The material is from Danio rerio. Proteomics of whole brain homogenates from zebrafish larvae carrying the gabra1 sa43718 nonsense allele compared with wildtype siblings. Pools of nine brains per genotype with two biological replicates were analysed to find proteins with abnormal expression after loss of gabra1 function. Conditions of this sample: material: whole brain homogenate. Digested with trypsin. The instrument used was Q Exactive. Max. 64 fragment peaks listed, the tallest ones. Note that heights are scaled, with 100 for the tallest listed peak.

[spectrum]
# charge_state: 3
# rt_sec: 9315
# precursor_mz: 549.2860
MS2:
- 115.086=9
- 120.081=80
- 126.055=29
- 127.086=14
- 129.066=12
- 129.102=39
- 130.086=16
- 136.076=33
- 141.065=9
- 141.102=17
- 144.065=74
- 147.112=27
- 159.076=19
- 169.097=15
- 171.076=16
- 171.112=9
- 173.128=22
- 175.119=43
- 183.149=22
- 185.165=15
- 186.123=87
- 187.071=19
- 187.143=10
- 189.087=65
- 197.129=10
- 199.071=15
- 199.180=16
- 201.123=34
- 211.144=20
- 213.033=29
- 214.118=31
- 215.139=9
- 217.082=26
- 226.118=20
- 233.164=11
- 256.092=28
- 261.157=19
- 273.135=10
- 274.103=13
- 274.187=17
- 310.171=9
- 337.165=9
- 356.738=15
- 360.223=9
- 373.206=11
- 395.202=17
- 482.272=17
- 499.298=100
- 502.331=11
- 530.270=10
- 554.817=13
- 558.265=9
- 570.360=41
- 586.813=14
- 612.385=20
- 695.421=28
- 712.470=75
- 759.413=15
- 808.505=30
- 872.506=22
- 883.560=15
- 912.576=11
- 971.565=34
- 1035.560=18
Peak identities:
y1 175.119
y2 274.187
y4 499.298
y5 612.385
y6 759.413
y7 872.506
y8 1035.560
y9²⁺ 586.813
b2 217.082
b3 274.103
y4-NH3 482.272
y6-CH4SO 695.421
y7-CH4SO 808.505
y8-CH4SO 971.565
y9-CH4SO²⁺ 554.817
b2-H2O 199.071
b3-H2O 256.092
a2 189.087
int GSIH 395.202
Imm-Y 136.076
Possible identities:
#1 DTGSIHYLM[+15.9949]LPQVR, 99%
Modifications: oxidation on M9 | Backbone bonds with an ion: 10 of 13 | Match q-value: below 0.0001 | Observed mass: 1644.836 Da